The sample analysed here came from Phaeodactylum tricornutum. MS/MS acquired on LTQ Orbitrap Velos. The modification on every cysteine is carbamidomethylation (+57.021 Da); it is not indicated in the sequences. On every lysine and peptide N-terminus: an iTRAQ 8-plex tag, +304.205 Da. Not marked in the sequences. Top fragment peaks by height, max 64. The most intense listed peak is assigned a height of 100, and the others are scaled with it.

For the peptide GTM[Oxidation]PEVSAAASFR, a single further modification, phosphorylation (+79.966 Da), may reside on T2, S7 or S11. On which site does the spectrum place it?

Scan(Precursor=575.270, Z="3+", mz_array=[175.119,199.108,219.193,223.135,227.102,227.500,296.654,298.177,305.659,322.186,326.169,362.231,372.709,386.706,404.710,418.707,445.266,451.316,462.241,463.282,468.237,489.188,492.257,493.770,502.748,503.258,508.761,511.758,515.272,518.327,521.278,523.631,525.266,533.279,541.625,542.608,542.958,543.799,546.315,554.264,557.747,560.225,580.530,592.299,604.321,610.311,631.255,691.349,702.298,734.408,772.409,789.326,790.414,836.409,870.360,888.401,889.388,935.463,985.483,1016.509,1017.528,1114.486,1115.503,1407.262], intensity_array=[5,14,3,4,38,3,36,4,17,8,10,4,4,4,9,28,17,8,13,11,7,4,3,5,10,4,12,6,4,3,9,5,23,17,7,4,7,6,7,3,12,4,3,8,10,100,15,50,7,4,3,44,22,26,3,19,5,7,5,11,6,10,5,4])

Modified at S11: GTM[Oxidation]PEVSAAAS[Phospho]FR. When tested against y3 at 489.188, y4 at 560.225 and y6 at 702.298, the placement at S11 holds and the placement at S7 does not. A fit to b3 at 610.311, y7 at 789.326 and b5 at 836.409 is obtained with S11 and not with T2.

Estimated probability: 99%
What each peak is: 175.119: y1; 322.186: y2; 489.188: y3; 560.225: y4; 631.255: y5; 702.298: y6; 789.326: y7; 888.401: y8; 1114.486: y10; 557.747: y10^2; 362.231: b1; 463.282: b2; 610.311: b3; 836.409: b5; 935.463: b6; 462.241: y4-H3PO4; 533.279: y5-H3PO4; 604.321: y6-H3PO4; 691.349: y7-H3PO4; 790.414: y8-H3PO4; 870.360: y8-H2O; 1016.509: y10-H3PO4; 508.761: y10-H3PO4^2; 445.266: b2-H2O; 546.315: b3-CH4SO; 592.299: b3-H2O; 772.409: b5-CH4SO; 542.608: precursor-H3PO4^3; 199.108: internal PE-CO; 227.102: internal PE; 326.169: internal PEV; 1017.528: y10-H3PO4 isotope; 1115.503: y10 isotope